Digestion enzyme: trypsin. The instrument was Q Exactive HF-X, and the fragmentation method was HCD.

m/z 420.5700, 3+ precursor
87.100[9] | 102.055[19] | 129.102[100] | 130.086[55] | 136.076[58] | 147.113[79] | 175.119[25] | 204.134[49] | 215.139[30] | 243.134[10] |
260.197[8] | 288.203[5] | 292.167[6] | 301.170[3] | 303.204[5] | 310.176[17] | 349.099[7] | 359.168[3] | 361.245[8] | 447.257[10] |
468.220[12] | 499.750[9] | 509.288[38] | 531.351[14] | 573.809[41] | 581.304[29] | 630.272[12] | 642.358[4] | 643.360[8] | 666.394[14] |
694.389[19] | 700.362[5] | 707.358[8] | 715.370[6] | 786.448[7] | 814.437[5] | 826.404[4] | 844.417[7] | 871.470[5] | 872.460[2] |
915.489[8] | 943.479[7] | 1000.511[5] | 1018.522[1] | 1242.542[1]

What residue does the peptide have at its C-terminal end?
It is lysine (K).

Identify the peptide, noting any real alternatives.
1. IESDRVIGSVGK - secure

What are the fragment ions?
129.102 is y(1)-H2O, 147.113 is y(1), 130.086 is y(1)-NH3, 204.134 is y(2), 573.809 is y(11)^2, 509.288 is y(10)^2, 215.139 is a(2), 102.055 is imm. E, 243.134 is b(2), 447.257 is y(5), 303.204 is y(3), 700.362 is b(6), 359.168 is int(SDR)

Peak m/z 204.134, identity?
The m/z 204.134 peak is y(2), meaning the last 2 residues (GK), charge 1+.

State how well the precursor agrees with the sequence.
Since the calculated m/z is 420.5700, the error works out to 0.0 ppm.

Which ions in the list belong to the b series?
b2 and b6.

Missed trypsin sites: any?
missed=1; after R5.